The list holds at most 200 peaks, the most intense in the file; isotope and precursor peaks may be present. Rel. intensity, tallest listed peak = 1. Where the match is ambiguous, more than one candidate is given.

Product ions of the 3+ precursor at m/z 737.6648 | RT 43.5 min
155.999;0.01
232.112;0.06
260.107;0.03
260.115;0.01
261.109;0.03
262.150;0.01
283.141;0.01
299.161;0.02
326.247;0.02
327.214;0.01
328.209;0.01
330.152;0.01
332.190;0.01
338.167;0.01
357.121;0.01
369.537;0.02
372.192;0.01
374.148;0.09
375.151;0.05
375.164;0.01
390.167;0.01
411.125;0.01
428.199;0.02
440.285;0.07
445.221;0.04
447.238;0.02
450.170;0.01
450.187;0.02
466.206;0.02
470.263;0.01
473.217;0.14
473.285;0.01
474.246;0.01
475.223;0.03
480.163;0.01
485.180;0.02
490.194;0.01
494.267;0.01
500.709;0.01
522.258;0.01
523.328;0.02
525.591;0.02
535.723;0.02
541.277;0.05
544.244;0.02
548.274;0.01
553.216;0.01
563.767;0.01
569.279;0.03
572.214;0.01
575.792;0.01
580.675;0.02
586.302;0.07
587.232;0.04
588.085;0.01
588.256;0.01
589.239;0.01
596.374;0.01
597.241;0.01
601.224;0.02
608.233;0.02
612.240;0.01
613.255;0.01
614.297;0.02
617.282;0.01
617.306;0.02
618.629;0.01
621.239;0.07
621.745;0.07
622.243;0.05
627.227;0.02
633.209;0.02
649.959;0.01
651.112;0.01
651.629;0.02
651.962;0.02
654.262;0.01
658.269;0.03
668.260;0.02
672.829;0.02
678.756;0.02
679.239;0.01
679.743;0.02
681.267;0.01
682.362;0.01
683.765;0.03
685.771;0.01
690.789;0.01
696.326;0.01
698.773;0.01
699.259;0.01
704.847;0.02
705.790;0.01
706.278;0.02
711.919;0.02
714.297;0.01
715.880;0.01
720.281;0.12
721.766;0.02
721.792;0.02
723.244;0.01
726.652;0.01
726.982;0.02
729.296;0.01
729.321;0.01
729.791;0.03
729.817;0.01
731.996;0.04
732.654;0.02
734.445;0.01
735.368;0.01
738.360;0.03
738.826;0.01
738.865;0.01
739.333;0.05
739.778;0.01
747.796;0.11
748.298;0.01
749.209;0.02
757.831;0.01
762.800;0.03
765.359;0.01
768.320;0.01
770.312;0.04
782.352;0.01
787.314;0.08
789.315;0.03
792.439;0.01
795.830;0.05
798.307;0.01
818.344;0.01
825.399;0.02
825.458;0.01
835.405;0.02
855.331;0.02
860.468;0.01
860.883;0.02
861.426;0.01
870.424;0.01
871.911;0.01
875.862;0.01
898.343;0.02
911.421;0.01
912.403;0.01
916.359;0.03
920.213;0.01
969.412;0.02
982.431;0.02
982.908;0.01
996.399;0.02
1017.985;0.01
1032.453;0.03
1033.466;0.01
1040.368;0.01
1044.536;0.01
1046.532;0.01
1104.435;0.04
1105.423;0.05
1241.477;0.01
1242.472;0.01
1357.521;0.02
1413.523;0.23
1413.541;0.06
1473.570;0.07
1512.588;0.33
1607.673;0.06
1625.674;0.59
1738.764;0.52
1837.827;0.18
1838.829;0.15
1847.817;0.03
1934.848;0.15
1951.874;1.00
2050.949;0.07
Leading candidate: C(+57.02)VNVIIVGDHGMEEAHC(+57.02)DR
Conf.: very high, 99%
Backbone bonds with an ion: 15 of 18
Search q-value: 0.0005
Source protein: Ectonucleotide pyrophosphatase/phosphodiesterase 2 (LOC116055694, A0A8C9XMB3)
Location: 345-363
Observed mass: 2209.973 Da
Assignments: 232.112 -> a2 | 260.107 -> b2 | 357.121 -> b3-NH3 | 374.148 -> b3 | 375.151 -> b3 M+1 | 440.285 -> internal NVII | 445.221 -> a4 | 450.170 -> y3 | 473.217 -> b4 | 569.279 -> b5-NH3 | 586.302 -> b5 | 587.232 -> y4 | 612.240 -> y10-H2O^2 | 621.239 -> y10^2 | 621.745 -> y10^2 M+1 | 622.243 -> y10^2 M+2 | 658.269 -> y5 | 678.756 -> y11^2 | 682.362 -> b6-NH3 | 731.996 -> p-NH3^3 | 747.796 -> y13-H2O^2 | 748.298 -> y13-H2O^2 M+1 | 787.314 -> y6 | 860.883 -> y15-H2O^2 | 898.343 -> y7-H2O | 916.359 -> y7 | 1104.435 -> y9 | 1241.477 -> y10 | 1242.472 -> y10 M+1 | 1413.523 -> y12 | 1512.588 -> y13 | 1607.673 -> y14-H2O | 1625.674 -> y14 | 1738.764 -> y15 | 1837.827 -> y16 | 1838.829 -> y16 M+1 | 1934.848 -> y17-NH3 | 1951.874 -> y17 | 2050.949 -> y18

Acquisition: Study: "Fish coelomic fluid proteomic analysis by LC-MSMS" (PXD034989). The sample was digested using trypsin. The instrument was timsTOF Pro.